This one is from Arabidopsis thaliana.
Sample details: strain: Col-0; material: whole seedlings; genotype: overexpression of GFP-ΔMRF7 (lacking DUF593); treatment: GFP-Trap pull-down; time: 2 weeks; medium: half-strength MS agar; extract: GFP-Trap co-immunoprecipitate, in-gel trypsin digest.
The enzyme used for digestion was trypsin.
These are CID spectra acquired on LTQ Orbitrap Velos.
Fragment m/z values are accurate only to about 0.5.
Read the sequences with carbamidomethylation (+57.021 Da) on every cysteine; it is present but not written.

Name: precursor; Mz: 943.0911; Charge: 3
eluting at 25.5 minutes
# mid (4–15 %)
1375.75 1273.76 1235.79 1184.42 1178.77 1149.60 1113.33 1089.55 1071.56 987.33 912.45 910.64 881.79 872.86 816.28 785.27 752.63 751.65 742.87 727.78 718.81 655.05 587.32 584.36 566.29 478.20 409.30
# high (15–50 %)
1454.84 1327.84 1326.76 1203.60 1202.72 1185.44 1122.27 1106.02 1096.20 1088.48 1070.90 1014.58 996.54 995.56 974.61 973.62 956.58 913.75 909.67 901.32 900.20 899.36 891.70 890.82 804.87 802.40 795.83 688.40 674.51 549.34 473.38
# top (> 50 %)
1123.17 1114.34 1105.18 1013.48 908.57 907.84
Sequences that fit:
#1 QPAESAPSSGTPSQGATANDGNNTNGGPSR (0.90)
Modified residues: none | Monoisotopic mass: 2826.2401 Da | Mass error: +4.0 ppm | Matched intensity: 30% | Backbone bonds with an ion: 13 of 29 | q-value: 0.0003 | Precursor neutral mass: 2826.251 Da
Annotation:
ion	m/z
b11 or b22++	1013.48
y19++	907.84
b11-H2O	995.56
y11	1088.48
b11-H2O isotope	996.54
y8	802.40
y12	1202.72
y12-NH3	1185.44
y5	473.38
y10	973.62
y7	688.40
y21++	987.33
b6-H2O	566.29
y6	587.32
y17++	816.28
y11 isotope	1089.55
y13	1273.76
b10	912.45
b6	584.36
y11-NH3	1071.56